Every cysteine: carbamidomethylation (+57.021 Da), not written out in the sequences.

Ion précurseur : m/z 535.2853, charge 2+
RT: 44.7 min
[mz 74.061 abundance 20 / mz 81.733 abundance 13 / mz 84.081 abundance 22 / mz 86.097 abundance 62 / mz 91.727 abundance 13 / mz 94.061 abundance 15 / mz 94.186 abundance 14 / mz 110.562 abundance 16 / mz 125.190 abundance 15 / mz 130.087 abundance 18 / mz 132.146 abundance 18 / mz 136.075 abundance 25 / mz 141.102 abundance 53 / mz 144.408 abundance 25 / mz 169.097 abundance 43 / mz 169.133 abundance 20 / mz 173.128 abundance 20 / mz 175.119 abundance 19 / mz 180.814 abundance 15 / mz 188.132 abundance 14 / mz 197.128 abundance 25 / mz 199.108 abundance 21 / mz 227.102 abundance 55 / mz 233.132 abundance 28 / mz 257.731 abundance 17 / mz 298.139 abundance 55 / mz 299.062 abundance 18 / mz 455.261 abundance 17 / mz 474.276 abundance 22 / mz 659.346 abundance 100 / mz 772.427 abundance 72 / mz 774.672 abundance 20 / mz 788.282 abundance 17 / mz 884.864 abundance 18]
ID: APEIGGEALGR [0.90]
Chemical formula: C45H76N14O16
Backbone bonds with an ion: 4 of 10
From protein: Alpha-1 globin (LOC115576217, Q19LH3)
Order not fixed by the main ion series: A1-P2, G5-G10
Annotation: {"86.097": "imm L/I", "141.102": "a_2", "169.097": "b_2", "175.119": "y_1", "199.108": "int PE-CO", "227.102": "int PE", "298.139": "b_3", "659.346": "y_7", "772.427": "y_8"}

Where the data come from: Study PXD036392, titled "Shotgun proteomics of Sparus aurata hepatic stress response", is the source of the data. organism=Sparus aurata. Sample details: material: liver; trial: net handling; time: 45 days. Digestion was done with trypsin. The spectra were recorded on Q Exactive.